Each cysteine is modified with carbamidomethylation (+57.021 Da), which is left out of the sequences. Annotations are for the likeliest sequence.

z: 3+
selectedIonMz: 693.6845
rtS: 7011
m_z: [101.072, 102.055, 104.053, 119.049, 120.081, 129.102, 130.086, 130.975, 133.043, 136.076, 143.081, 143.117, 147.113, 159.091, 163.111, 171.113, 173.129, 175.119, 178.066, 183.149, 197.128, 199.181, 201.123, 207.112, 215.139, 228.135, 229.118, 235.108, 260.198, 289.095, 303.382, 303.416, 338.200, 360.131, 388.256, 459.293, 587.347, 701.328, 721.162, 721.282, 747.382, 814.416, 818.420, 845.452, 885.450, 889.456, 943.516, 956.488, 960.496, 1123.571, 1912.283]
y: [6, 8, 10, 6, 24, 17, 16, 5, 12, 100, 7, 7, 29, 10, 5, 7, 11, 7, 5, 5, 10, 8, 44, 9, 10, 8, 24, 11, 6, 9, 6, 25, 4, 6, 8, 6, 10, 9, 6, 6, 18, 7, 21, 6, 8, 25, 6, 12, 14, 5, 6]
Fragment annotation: imm(Q) = 101.072 | y1-H2O = 129.102 | y1-NH3 = 130.086 | imm(C(cam)) = 133.043 | imm(Y) = 136.076 | int. AA = 143.081 | int. GI-CO = 143.117 | y1 = 147.113 | int. GI = 171.113 | a2 = 201.123 | int. AY-CO = 207.112 | b2 = 229.118 | int. AY = 235.108 | y2 = 260.198 | int. CQ = 289.095 | int. CQA = 360.131 | y4 = 388.256 | y5 = 459.293 | y6 = 587.347 | b6 = 701.328 | y7 = 747.382 | b7 = 814.416 | y8 = 818.420 | b8 = 885.450 | y9 = 889.456 | b9 = 956.488 | y10 = 960.496
Peptide candidates:
1) DILCQALAAYAAACQAAGIK (very high)
Chemical formula: C89H147N25O28S2
Precursor mass error: +1.3 ppm
Bond coverage: 14 of 19
Protein's organism: Mus musculus
Neutral mass: 2078.032 Da
Order not shown by the fragments: D1-I2, L3-A6, A17-G18

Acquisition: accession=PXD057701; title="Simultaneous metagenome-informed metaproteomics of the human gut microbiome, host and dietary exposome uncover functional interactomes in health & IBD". Species in the dataset: Homo sapiens and Mus musculus. The proteins were cleaved with trypsin. Frag. method: HCD.